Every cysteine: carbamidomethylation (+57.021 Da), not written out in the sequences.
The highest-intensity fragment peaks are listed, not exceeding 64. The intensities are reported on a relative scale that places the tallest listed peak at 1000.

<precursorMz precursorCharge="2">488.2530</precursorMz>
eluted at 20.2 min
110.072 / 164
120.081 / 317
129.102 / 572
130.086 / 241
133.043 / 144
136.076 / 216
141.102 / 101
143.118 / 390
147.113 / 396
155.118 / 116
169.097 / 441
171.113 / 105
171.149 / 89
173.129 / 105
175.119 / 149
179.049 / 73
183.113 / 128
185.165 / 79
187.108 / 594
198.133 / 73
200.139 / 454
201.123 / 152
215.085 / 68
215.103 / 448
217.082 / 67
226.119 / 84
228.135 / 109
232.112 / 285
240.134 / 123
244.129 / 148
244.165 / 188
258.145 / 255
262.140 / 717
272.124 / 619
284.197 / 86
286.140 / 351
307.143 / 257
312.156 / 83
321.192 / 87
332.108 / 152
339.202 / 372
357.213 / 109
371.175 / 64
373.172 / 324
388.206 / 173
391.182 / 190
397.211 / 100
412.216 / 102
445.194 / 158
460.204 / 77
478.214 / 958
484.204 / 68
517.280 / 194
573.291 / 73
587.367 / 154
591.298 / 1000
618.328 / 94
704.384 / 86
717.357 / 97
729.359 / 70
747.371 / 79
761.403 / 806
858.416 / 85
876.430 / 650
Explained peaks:
| m/z | ion |
|---|---|
| 147.11 | y1 |
| 262.14 | y2 |
| 391.18 | y3 |
| 478.21 | y4 |
| 591.30 | y5 |
| 704.38 | y6 |
| 761.40 | y7 |
| 876.43 | y8 |
| 215.10 | b2 |
| 272.12 | b3 |
| 129.10 | y1-H2O |
| 130.09 | y1-NH3 |
| 373.17 | y3-H2O |
| 460.20 | y4-H2O |
| 573.29 | y5-H2O |
| 858.42 | y8-H2O |
| 187.11 | a2 |
| 244.13 | a3 |
| 143.12 | internal GI-CO |
| 171.11 | internal GI |
| 173.13 | internal LS-CO |
| 183.11 | internal LS-H2O |
| 201.12 | internal LS |
| 217.08 | internal SE |
| 284.20 | internal GIL |
| 286.14 | internal DGI |
| 332.11 | internal SED |
| 445.19 | internal LSED |
Peptide call: VDGILSEDK - 0.99
Elemental formula: C41H70N10O17
Mass error: -0.6 ppm
Share of listed intensity explained: 63%
Cleavages seen: 8 of 8
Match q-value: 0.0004
Protein match: Napsin-A (NAPSA, O96009)
Residues: 146-154
Observed mass: 974.491 Da
Order not shown by the fragments: none

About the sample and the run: Taxon: Homo sapiens. Conditions of this sample: material: sputum. The digestion used trypsin. The spectra were recorded on Q Exactive HF.